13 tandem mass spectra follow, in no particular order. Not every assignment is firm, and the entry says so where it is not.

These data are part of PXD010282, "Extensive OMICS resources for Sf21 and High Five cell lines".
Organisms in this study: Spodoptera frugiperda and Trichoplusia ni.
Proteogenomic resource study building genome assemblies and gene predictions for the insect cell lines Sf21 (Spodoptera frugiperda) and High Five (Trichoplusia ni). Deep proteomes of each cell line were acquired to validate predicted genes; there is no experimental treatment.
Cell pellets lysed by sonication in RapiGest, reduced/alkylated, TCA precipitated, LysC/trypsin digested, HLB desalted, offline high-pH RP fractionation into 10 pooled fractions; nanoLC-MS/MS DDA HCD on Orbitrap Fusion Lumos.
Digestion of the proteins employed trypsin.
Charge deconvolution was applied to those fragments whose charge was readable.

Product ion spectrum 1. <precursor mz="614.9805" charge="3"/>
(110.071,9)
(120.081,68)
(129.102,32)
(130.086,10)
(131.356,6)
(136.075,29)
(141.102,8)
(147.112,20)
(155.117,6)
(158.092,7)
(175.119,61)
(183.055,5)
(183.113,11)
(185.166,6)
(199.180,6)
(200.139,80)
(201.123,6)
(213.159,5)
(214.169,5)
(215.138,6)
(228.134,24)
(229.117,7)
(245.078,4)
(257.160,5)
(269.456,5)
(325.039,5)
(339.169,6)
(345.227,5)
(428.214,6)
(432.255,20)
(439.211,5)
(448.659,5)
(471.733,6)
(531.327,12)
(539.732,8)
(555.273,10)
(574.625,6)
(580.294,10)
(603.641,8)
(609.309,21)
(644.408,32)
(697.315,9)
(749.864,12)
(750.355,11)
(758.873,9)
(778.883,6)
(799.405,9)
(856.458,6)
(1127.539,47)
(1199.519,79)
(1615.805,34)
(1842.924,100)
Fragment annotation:
175.12	y1 +R
345.23	y3 +GL
432.26	y4 +S
531.33	y5 +V
644.41	y6 +L
758.87	y13²⁺
1615.81	y14 +V
228.13	b2 +NL
1199.52	b10
158.09	y1-NH3
257.16	y5-H2O²⁺
856.46	y8-NH3
749.86	y13-H2O²⁺
750.36	y13-NH3²⁺
799.41	y14-H2O²⁺
200.14	a2
609.31	precursor-NH3³⁺
1842.92	precursor
183.11	int IS-H2O
185.17	int LV-CO
201.12	int IS
213.16	int LV
229.12	int DL
136.08	imm(Y)
Rank 1: NLVEYLISNDLVSGLR + a calcium ion in place of two protons (+37.947 Da) (site open) - toss-up, 40%; or something unlisted - toss-up, 60%

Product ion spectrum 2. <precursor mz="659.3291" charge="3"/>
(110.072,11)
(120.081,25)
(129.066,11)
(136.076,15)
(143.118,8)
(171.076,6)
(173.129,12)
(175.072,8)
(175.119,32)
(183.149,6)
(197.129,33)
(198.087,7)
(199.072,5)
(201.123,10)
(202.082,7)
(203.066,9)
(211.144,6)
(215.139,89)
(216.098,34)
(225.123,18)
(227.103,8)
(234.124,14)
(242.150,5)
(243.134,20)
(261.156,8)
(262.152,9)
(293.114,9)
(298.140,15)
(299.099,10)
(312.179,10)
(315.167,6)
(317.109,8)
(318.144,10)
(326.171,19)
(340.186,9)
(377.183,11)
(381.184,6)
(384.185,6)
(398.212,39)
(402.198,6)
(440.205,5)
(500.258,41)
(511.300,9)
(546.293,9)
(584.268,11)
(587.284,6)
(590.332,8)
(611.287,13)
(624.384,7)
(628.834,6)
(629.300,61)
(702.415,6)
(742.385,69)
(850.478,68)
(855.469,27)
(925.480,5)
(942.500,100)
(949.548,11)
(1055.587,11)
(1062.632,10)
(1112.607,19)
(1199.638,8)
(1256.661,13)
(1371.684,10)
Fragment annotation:
175.12	y1 +R
312.18	y2 +H
500.26	y4 +TS
629.30	y5 +E
742.39	y6 +L
855.47	y7 +L
942.50	y8 +S
1055.59	y9 +I
1112.61	y10 +G
1199.64	y11 +S
1256.66	y12 +G
628.83	y12²⁺
1371.68	y13 +D
243.13	b2 +EL
611.29	y5-H2O
925.48	y8-NH3
225.12	b2-H2O
326.17	b3-H2O
587.28	b5-H2O
215.14	a2
173.13	int IS-CO
198.09	int TN-H2O
201.12	int IS
202.08	int GSG
216.10	int TN
315.17	int GSGI
317.11	int DGSG
110.07	imm(H)
120.08	imm(F)
Rank 1: ELTNFDGSGISLLETSHR - near certain, 99%
Modifications: none
Elemental formula: C84H134N24O31
Theoretical neutral mass: 1974.9647 Da
Error: +0.4 ppm
Intensity explained: 63%
From protein: phosphoserine transaminase (LOC118268504, A0A2H1V2G6)
Species: Spodoptera frugiperda
Peptide ends: one end was not made by the enzyme
Order not fixed by the main ion series: E1-L2, T3-F5, T15-S16

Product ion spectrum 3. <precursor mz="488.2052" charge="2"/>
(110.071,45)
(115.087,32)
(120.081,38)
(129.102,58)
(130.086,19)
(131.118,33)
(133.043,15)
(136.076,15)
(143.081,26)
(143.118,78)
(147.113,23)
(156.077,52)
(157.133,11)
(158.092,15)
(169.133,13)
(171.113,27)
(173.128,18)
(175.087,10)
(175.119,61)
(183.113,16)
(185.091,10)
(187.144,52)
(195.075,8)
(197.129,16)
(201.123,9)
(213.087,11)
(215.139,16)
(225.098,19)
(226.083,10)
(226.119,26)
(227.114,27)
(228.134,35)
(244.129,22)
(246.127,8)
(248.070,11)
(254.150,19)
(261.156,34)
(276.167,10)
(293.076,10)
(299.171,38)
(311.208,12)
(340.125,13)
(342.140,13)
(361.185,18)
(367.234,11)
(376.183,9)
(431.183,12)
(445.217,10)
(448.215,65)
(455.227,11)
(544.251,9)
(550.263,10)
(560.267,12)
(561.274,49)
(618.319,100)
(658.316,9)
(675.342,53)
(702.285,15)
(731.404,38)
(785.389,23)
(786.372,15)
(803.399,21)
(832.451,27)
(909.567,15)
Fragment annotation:
156.08	y1 +H
227.11	y2 +A
342.14	y3 +D
455.23	y4 +L
702.29	y6 +SC[+57.0215]
246.13	a2
110.07	imm(H)
133.04	imm(C(cam))
Rank 1: IC[+57.0215]SC[+57.0215]LDAH - likely, 80%; or something unlisted - long shot, 20%

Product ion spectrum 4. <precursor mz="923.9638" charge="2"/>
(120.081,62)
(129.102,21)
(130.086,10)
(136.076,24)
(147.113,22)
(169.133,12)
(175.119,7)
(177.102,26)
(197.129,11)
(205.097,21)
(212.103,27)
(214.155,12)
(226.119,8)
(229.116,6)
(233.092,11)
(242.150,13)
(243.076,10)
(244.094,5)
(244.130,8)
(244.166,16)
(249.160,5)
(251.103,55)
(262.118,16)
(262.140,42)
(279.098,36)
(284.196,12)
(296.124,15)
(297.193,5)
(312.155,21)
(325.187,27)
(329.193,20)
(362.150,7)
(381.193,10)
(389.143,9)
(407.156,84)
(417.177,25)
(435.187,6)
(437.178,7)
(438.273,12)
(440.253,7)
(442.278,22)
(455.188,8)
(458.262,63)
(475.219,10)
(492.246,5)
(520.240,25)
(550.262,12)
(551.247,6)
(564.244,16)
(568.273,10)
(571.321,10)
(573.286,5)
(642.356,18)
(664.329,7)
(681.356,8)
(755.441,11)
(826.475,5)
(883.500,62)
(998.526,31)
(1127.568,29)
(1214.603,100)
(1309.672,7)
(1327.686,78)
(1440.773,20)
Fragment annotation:
175.12	y1 +R
329.19	y3 +GP
442.28	y4 +I
571.32	y5 +E
642.36	y6 +A
755.44	y7 +L
826.48	y8 +A
883.50	y9 +G
998.53	y10 +D
1127.57	y11 +E
1214.60	y12 +S
1327.69	y13 +L
1440.77	y14 +I
279.10	b2 +N[+0.9840]Y
407.16	b3 +Q
520.24	b4 +I
1309.67	y13-H2O
389.14	b3-H2O
251.10	a2
492.25	a4
214.16	int QI-CO
242.15	int QI
244.09	int DGA
136.08	imm(Y)
Rank 1: N[+0.9840]YQILSEDGALAEIGPR - near certain, 98%
Modifications: deamidation on N1
Elemental formula: C80H127N21O29
Theoretical neutral mass: 1845.9109 Da
Error: +1.2 ppm
Intensity explained: 52%
Order not fixed by the main ion series: N1-Y2, G15-P16

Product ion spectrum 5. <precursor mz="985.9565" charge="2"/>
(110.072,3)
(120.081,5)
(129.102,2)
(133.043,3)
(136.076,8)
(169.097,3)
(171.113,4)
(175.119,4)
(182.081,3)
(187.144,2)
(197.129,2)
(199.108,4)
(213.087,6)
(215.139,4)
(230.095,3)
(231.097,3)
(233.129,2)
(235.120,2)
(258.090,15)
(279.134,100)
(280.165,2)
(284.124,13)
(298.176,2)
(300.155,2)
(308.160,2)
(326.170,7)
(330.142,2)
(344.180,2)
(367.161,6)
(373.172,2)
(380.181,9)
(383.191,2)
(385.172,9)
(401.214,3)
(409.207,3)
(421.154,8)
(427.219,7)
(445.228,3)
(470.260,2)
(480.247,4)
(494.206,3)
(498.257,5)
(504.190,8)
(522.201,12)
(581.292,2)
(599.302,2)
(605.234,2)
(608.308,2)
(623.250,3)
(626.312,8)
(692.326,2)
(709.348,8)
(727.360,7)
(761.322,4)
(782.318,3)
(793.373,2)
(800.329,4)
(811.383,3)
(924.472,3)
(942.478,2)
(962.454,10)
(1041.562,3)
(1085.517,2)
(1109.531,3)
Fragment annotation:
182.08	y1 +Y
279.13	y2 +P
380.18	y3 +T
800.33	y6 +PC[+57.0215]Y
231.10	b2 +ET
344.18	b3 +L
445.23	b4 +T
942.48	b9
782.32	y6-H2O
213.09	b2-H2O
326.17	b3-H2O
427.22	b4-H2O
811.38	b8-H2O
924.47	b9-H2O
169.10	int PA
171.11	int TP-CO
187.14	int TL-CO
197.13	int TL-H2O
199.11	int TP
215.14	int TL
230.10	int PC[+57.0215]-CO
258.09	int PC[+57.0215]
284.12	int PAD
385.17	int TPAD
421.15	int PC[+57.0215]Y
498.26	int PADTL
522.20	int TPC[+57.0215]Y
626.31	int PADTLQ
133.04	imm(C(cam))
136.08	imm(Y)
Rank 1: ETLTPADTLQTPC[+57.0215]YTPY - near certain, 99%
Modifications: carbamidomethylation on C13
Elemental formula: C87H131N19O31S
Theoretical neutral mass: 1969.8979 Da
Error: +0.3 ppm
Intensity explained: 70%
Peptide ends: one end was not made by the enzyme
Order not fixed by the main ion series: E1-T2, P5-L9, Q10-T11, P12-Y14

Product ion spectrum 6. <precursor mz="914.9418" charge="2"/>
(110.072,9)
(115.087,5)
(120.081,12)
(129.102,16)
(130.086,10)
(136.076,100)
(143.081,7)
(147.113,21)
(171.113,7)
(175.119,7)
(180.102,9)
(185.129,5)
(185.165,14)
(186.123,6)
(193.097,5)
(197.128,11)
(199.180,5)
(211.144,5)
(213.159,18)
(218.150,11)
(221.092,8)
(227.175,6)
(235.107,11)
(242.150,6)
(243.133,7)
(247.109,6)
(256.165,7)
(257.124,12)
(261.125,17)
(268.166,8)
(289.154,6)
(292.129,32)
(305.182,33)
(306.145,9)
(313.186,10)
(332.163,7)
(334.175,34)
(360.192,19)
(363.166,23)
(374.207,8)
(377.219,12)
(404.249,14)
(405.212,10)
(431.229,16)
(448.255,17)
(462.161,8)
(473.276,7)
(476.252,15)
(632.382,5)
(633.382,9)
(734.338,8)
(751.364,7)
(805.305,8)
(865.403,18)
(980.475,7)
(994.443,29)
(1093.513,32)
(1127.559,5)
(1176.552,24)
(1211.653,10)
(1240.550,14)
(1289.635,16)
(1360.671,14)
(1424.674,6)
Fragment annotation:
147.11	y1 +K
218.15	y2 +A
305.18	y3 +S
404.25	y4 +V
751.36	y6 +W[+31.9898]E
865.40	y7 +N
994.44	y8 +E
1093.51	y9 +V
1240.55	y10 +M[+15.9949]
1424.67	y12 +AL
171.11	b2 +LG
334.18	b3 +Y
405.21	b4 +A
476.25	b5 +A
129.10	y1-H2O
130.09	y1-NH3
734.34	y6-NH3
1176.55	y10-CH4SO
1289.64	y11-CH4SO
1360.67	y12-CH4SO
377.22	a4
448.26	a5
115.09	int AA-CO
143.08	int AA
185.13	int AL
193.10	int GY-CO
221.09	int GY
235.11	int YA
247.11	int M[+15.9949]V
256.17	int AAL
261.13	int LM[+15.9949]
292.13	int GYA
306.15	int YAA
332.16	int ALM[+15.9949]
360.19	int LM[+15.9949]V
363.17	int GYAA
431.23	int ALM[+15.9949]V
462.16	int ENW[+31.9898]
136.08	imm(Y)
Rank 1: LGYAALM[+15.9949]VENW[+31.9898]EVSAK - very likely, 90%
Modifications: oxidation on M7 and dioxidation on W11
Elemental formula: C81H125N19O27S
Theoretical neutral mass: 1827.8713 Da
Error: -1.2 ppm
Intensity explained: 76%
Order not fixed by the main ion series: L1-G2, W11-E12

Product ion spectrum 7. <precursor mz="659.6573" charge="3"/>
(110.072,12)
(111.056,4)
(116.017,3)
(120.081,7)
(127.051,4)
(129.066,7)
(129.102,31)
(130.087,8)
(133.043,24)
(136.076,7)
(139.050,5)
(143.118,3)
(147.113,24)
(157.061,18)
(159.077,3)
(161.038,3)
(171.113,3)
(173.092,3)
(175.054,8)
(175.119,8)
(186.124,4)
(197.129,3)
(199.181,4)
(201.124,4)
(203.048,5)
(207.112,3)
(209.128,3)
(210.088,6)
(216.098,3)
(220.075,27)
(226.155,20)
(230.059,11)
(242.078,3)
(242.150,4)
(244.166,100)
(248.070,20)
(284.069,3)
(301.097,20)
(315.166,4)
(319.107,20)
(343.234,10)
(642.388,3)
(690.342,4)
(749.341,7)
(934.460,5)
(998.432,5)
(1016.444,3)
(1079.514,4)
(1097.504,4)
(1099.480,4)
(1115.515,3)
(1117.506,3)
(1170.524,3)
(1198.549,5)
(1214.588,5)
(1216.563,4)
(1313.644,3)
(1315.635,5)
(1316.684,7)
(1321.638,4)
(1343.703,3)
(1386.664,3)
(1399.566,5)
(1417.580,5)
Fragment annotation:
147.11	y1 +K
244.17	y2 +P
343.23	y3 +V
1343.70	y12
248.07	b2 +C[+57.0215]S
319.11	b3 +A
129.10	y1-H2O
130.09	y1-NH3
226.16	y2-H2O
230.06	b2-H2O
301.10	b3-H2O
1417.58	b14-H2O
133.04	a1
220.08	a2
159.08	int SA
173.09	int AT
197.13	int VP
201.12	int TV
216.10	int TGG
315.17	int TGGV
110.07	imm(H)
120.08	imm(F)
Rank 1: C[+57.0215]SATGGVENSHSFTVVVPK selected as M+1 - very likely, 90%
Modifications: carbamidomethylation on C1
Elemental formula: C84H134N24O29S
Theoretical neutral mass: 1974.9469 Da
Intensity explained: 65%
Order not fixed by the main ion series: C1-S2, T4-V7, E8-V16

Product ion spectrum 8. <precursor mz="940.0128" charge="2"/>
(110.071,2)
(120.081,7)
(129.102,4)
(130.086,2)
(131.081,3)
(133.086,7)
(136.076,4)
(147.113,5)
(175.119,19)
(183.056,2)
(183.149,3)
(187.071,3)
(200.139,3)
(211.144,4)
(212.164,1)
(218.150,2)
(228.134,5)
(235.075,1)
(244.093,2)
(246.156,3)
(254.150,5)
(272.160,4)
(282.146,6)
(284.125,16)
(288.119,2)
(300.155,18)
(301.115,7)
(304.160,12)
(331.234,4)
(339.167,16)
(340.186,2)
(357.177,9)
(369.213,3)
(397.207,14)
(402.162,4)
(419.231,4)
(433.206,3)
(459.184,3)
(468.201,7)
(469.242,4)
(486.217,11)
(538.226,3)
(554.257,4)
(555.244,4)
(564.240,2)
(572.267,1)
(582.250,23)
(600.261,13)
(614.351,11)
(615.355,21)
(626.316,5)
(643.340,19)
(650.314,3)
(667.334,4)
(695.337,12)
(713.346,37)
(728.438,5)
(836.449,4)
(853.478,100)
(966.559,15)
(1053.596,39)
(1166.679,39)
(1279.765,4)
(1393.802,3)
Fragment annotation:
175.12	y1 +R
304.16	y2 +E
433.21	y3 +E
643.34	y5 +PI
853.48	y7 +PL
966.56	y8 +I
1053.60	y9 +S
1166.68	y10 +L
1279.77	y11 +I
1393.80	y12 +N
300.16	b3 +[+27.9949]-IGT
357.18	b4 +G
486.22	b5 +E
600.26	b6 +N
713.35	b7 +I
626.32	y5-NH3
836.45	y7-NH3
282.15	b3-H2O
339.17	b4-H2O
582.25	b6-H2O
695.34	b7-H2O
272.16	a3
572.27	a6
183.15	int IP-CO
187.07	int GE
200.14	int NI-CO
211.14	int IP
228.13	int NI
244.09	int EN
288.12	int TGE
301.12	int GEN
340.19	int PIE
402.16	int TGEN
Rank 1: [+27.9949]-IGTGENILSIPLPIEER - very likely, 85%; or something unlisted - long shot, 15%
Modifications: formylation on the N-terminus
Elemental formula: C83H139N21O28
Theoretical neutral mass: 1878.0098 Da
Error: +0.6 ppm
Intensity explained: 74%
Order not fixed by the main ion series: I1-T3, P11-L12, P13-I14

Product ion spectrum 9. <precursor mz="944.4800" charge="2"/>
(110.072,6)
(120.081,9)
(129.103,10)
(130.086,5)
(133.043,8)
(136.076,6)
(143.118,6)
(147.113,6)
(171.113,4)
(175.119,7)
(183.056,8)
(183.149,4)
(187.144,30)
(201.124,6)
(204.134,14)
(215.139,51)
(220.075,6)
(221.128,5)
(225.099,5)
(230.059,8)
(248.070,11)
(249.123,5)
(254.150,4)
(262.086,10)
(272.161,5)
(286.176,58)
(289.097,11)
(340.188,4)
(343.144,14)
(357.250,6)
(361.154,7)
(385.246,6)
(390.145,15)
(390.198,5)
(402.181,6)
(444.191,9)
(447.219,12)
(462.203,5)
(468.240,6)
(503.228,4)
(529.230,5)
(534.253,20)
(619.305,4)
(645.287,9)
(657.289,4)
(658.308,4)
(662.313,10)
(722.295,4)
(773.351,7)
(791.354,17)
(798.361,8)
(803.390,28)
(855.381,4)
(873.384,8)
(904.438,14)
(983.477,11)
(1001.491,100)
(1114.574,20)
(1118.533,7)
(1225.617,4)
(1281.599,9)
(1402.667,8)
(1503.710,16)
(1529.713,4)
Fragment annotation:
147.11	y1 +K
204.13	y2 +G
390.20	y4 +GE
447.22	y5 +G
534.25	y6 +S
662.31	y7 +Q
791.35	y8 +E
904.44	y9 +I
1001.49	y10 +P
1114.57	y11 +L
1402.67	y13 +C[+57.0215]Q
1503.71	y14 +T
215.14	b2 +TL
286.18	b3 +A
385.25	b4 +V
129.10	y1-H2O
130.09	y1-NH3
645.29	y7-NH3
983.48	y10-H2O
1225.62	y12-NH3
187.14	a2
357.25	a4
143.12	int AV-CO
171.11	int AV
201.12	int VT
254.15	int AVT-H2O
262.09	int TC[+57.0215]
272.16	int AVT
289.10	int C[+57.0215]Q
340.19	int PIE
343.14	int VTC[+57.0215]-H2O
361.15	int VTC[+57.0215]
390.15	int TC[+57.0215]Q
402.18	int C[+57.0215]QL
503.23	int TC[+57.0215]QL
133.04	imm(C(cam))
Rank 1: TLAVTC[+57.0215]QLPIEQSGGEGK - near certain, 99%
Modifications: carbamidomethylation on C6
Elemental formula: C79H134N22O29S
Theoretical neutral mass: 1886.9408 Da
Error: +2.5 ppm
Intensity explained: 73%
Peptide ends: one end was not made by the enzyme
Order not fixed by the main ion series: T1-L2, C6-Q7, G15-E16

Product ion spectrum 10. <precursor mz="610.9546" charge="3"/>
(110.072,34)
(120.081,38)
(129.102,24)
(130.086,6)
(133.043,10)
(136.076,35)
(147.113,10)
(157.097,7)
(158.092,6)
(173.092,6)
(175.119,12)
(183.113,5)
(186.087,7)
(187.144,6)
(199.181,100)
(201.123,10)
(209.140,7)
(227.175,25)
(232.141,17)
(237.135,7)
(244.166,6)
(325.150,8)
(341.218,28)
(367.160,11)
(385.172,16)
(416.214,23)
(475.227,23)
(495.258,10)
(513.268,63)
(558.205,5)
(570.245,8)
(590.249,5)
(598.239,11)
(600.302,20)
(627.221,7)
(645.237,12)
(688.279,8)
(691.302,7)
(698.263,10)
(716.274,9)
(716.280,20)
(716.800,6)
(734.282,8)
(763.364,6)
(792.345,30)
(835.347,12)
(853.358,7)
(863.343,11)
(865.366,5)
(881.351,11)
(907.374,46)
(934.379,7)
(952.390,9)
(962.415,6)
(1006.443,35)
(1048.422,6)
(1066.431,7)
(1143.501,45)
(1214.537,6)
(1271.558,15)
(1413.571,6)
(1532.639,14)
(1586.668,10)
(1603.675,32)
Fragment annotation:
175.12	y1 +R
232.14	y2 +G
475.23	y4 +NE
590.25	y5 +D
691.30	y6 +T
792.35	y7 +T
907.37	y8 +D
1006.44	y9 +V
1143.50	y10 +H
1214.54	y11 +A
1271.56	y12 +G
1532.64	y14 +TC[+57.0215]
1603.68	y15 +A
227.18	b2 +LI
158.09	y1-NH3
1413.57	y13-H2O
199.18	a2
173.09	int AT
209.14	int HV-CO
237.14	int HV
110.07	imm(H)
133.04	imm(C(cam))
Rank 1: LIATC[+57.0215]GAHVDTTDNEGR selected as M+1 - near certain, 99%
Modifications: carbamidomethylation on C5
Elemental formula: C73H120N24O29S
Theoretical neutral mass: 1828.8374 Da
Intensity explained: 48%
From protein: Ankyrin repeat domain-containing protein 50 isoform X1 (LOC118280479, A0A9R0F2A9)
Species: Spodoptera frugiperda
Order not fixed by the main ion series: T4-C5, N14-E15

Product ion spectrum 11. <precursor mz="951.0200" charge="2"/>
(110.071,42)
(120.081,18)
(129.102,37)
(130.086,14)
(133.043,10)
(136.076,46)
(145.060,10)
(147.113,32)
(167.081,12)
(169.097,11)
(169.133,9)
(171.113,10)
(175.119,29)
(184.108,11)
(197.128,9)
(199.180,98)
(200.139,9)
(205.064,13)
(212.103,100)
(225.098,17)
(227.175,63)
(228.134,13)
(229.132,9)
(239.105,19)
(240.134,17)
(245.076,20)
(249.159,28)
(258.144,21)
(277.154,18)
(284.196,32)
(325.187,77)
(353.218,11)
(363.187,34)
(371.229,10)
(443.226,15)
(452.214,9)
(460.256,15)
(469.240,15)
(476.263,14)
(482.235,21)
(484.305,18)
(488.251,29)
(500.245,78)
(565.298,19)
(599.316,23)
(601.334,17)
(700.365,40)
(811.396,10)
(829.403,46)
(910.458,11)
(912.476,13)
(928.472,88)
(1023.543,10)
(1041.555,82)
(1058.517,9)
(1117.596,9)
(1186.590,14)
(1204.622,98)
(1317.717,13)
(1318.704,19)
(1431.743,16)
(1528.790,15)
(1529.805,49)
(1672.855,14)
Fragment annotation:
147.11	y1 +K
363.19	y3 +SE
500.25	y4 +H
599.32	y5 +V
700.37	y6 +T
829.40	y7 +E
928.47	y8 +V
1041.56	y9 +I
1204.62	y10 +Y
1431.74	y12 +NL
1528.79	y13 +P
1672.86	y15 +GS
227.18	b2 +LL
284.20	b3 +G
371.23	b4 +S
129.10	y1-H2O
130.09	y1-NH3
258.14	y2-H2O
482.24	y4-H2O
811.40	y7-H2O
910.46	y8-H2O
1023.54	y9-H2O
353.22	b4-H2O
565.30	b6-NH3
199.18	a2
145.06	int GS
171.11	int LG
184.11	int PN-CO
200.14	int NL-CO
212.10	int PN
225.10	int HS
228.13	int NL
249.16	int LY-CO
277.15	int LY
325.19	int PNL
488.25	int PNLY
601.33	int PNLYI
110.07	imm(H)
136.08	imm(Y)
1529.81	y13+i
Rank 1: LLGSPNLYIVETVHSEK selected as M+2 - near certain, 99%
Modifications: none
Elemental formula: C86H139N21O27
Theoretical neutral mass: 1898.0149 Da
Intensity explained: 80%
From protein: Pyridoxal phosphate homeostasis protein (LOC118270756, A0A2H1WHM4)
Species: Spodoptera frugiperda
Order not fixed by the main ion series: N6-L7, S15-E16

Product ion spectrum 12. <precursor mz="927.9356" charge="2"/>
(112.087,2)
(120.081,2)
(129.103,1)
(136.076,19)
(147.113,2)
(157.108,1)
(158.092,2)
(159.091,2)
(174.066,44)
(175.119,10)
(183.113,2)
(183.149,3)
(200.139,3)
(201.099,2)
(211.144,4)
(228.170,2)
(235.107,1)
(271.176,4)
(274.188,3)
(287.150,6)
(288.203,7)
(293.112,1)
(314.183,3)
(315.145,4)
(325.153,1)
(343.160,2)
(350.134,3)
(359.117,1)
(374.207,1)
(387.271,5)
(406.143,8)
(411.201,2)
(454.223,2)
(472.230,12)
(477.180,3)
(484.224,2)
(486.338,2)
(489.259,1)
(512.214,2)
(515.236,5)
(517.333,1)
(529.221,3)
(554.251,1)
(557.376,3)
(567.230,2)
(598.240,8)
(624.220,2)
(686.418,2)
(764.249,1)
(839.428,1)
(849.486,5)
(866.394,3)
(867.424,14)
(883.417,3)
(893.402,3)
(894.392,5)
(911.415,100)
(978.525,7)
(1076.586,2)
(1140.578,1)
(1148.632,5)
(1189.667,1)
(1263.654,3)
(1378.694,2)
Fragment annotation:
175.12	y1 +R
274.19	y2 +V
387.27	y3 +I
486.34	y4 +V
557.38	y5 +A
686.42	y6 +E
849.49	y7 +Y
978.53	y8 +E
1148.63	y10 +GL
1263.65	y11 +D
1378.69	y12 +D
406.14	b3 +C[+39.9949]VY
477.18	b4 +A
764.25	b7 +DDG
157.11	y1-H2O
158.09	y1-NH3
350.13	int YAD
359.12	int ADDG
112.09	imm(R-NH3)
136.08	imm(Y)
Rank 1: C[+39.9949]VYADDGLEYEAVIVR - likely, 70%; or something unlisted - long shot, 30%

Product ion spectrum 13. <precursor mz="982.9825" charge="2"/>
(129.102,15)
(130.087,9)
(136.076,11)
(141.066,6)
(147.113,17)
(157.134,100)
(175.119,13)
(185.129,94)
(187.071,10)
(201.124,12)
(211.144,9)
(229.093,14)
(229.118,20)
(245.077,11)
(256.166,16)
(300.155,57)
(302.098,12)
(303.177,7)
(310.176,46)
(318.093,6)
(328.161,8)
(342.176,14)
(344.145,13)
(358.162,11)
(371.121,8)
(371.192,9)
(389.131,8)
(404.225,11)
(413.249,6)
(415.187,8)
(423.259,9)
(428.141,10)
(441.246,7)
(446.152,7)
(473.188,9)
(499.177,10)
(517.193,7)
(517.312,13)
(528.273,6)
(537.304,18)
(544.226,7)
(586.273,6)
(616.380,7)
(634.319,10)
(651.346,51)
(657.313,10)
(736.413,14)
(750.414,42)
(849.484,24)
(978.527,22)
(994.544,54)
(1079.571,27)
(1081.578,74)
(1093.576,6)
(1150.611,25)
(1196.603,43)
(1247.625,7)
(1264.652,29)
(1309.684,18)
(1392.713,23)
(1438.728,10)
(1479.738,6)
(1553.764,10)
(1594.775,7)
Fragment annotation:
147.11	y1 +K
310.18	y2 +Y
423.26	y3 +I
537.30	y4 +N
651.35	y5 +N
750.41	y6 +V
849.48	y7 +V
978.53	y8 +E
1079.57	y9 +T
1150.61	y10 +A
1264.65	y11 +N
1392.71	y13 +GA
1479.74	y14 +S
1594.78	y15 +N[+0.9840]
185.13	b2 +AL
256.17	b3 +A
371.19	b4 +D
129.10	y1-H2O
130.09	y1-NH3
634.32	y5-NH3
1247.63	y11-NH3
157.13	a2
187.07	int AD
201.12	int EV-CO
229.09	int NN
229.12	int EV
300.16	int LAD
302.10	int ADN[+0.9840]
318.09	int DN[+0.9840]S
328.16	int VNN
342.18	int NNI
389.13	int ADN[+0.9840]S
441.25	int VNNI
136.08	imm(Y)
Rank 1: ALADN[+0.9840]SGANATEVVNNIYK - near certain, 99%
Modifications: deamidation on N5
Elemental formula: C83H133N23O32
Theoretical neutral mass: 1963.9487 Da
Error: +0.9 ppm
Intensity explained: 65%
From protein: T-complex protein 1 subunit theta (LOC118276309, A0A2H1VHH7)
Species: Spodoptera frugiperda
Order not fixed by the main ion series: A1-L2, G7-A8